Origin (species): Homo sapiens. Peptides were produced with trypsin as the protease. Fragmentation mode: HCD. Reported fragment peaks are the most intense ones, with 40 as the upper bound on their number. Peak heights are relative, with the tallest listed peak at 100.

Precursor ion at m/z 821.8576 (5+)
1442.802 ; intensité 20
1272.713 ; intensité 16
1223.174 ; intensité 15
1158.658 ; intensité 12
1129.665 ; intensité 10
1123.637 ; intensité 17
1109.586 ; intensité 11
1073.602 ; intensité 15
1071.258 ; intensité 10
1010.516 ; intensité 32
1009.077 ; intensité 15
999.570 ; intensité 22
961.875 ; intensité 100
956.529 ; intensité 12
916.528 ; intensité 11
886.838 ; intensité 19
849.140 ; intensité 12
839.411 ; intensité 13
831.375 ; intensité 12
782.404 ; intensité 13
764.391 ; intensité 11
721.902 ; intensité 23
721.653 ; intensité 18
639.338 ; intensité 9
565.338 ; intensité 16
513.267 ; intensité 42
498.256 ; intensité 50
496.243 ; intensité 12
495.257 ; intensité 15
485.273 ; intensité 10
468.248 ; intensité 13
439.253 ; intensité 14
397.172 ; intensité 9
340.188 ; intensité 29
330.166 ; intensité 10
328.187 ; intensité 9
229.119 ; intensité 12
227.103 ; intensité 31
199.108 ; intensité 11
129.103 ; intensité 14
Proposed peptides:
1. QLDGVPATIDVLPEIVEAVEGKVEVFLDGGVRKGTDVLK (good, 90%)
Chemical formula: C184H306N46O59
Precursor mass error: +3.8 ppm
Share of listed intensity explained: 77%
From protein: 2-Hydroxyacid oxidase 1 (HAO1, Q9UJM8)
Residues: 264-302
Species: Homo sapiens
Precursor neutral mass: 4104.252 Da
Ions assigned: 129.103 (y1-H2O+) | 199.108 (int PE-CO) | 227.103 (int PE) | 229.119 (int LD) | 328.187 (int IDV) | 330.166 (int TID) | 340.188 (int LPE) | 397.172 (b4-NH3+) | 439.253 (int VLPE) | 485.273 (a5+) | 495.257 (b5-H2O+) | 496.243 (b5-NH3+) | 498.256 (int PATID) | 513.267 (b5+) | 565.338 (y11++) | 639.338 (int PEIVEA) | 764.391 (b8-H2O+) | 782.404 (b8+) | 916.528 (y17++) | 961.875 (y27+++) | 999.570 (y28+++) | 1009.077 (y19++) | 1010.516 (b10+) | 1073.602 (y20++) | 1109.586 (b11+) | 1129.665 (y11+) | 1158.658 (y22++) | 1223.174 (y23++) | 1272.713 (y24++)